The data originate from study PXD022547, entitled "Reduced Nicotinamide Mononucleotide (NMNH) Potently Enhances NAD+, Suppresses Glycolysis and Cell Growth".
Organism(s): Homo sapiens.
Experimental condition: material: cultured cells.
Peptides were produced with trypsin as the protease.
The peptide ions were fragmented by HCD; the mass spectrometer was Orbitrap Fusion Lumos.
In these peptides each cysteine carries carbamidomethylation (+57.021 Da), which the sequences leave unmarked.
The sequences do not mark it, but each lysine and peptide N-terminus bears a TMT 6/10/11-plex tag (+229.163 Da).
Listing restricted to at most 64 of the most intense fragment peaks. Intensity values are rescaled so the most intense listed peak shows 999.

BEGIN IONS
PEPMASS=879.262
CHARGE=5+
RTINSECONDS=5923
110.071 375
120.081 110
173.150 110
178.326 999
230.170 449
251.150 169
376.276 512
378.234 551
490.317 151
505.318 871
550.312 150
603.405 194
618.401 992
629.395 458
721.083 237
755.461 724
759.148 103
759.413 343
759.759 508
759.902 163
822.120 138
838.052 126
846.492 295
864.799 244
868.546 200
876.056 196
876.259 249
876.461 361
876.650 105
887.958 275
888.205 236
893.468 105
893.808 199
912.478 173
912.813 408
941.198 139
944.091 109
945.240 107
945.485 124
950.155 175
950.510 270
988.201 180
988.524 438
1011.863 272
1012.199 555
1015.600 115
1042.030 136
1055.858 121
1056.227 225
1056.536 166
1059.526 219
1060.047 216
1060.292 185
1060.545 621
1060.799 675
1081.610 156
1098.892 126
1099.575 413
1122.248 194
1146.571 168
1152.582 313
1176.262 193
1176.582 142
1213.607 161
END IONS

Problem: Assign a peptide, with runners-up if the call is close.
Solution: IFLQDIKKPDCDDWESGLNAMECALHLEK
Match probability: 99%

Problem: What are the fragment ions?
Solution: 110.071: imm(H); 120.081: imm(F); 230.170: intact tag; 376.276: y1; 378.234: y4²⁺; 490.317: b2; 505.318: y2; 550.312: y7²⁺; 603.405: b3; 618.401: y3; 629.395: b10³⁺; 721.083: b12³⁺; 755.461: y4; 759.413: b13³⁺; 846.492: b5; 868.546: y5; 893.468: b16³⁺; 893.808: b16³⁺ isotope; 912.478: b17³⁺; 912.813: b17³⁺ isotope; 988.201: b19³⁺; 1011.863: b20³⁺; 1012.199: b20³⁺ isotope; 1081.610: y7-H2O